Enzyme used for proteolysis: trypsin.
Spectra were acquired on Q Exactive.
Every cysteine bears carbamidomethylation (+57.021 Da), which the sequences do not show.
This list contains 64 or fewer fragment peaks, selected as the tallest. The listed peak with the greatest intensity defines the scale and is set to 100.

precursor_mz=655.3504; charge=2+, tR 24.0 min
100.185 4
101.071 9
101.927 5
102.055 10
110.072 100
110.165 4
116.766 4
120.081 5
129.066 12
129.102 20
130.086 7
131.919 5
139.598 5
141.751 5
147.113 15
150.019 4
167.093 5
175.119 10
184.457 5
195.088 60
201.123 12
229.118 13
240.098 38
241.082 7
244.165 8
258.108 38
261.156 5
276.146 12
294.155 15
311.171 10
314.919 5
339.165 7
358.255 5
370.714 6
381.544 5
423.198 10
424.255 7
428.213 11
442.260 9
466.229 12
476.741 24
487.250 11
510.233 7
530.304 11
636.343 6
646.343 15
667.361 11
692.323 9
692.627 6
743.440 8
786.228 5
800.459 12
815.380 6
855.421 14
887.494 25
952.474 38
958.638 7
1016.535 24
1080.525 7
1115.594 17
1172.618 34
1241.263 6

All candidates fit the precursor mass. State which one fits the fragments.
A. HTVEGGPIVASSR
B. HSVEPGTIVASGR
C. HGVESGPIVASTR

C, namely HGVESGPIVASTR. Matched b and y ion counts: 2 for A, 2 for B and 11 for C.

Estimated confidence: 90%
Fragment ions:
| m/z | ion |
|---|---|
| 110.072 | imm H |
| 195.088 | b(2) |
| 1172.618 | y(12) |
| 887.494 | y(9) |
| 1016.535 | y(10) |
| 1115.594 | y(11) |
| 294.155 | b(3) |
| 646.343 | parent-H2O^2 |
| 229.118 | internal VE |
| 201.123 | internal VE-CO |
| 800.459 | y(8) |
| 276.146 | b(3)-H2O |
| 423.198 | b(4) |
| 175.119 | y(1) |
| 102.055 | imm E |
| 743.440 | y(7) |
| 510.233 | b(5) |
| 167.093 | a(2) |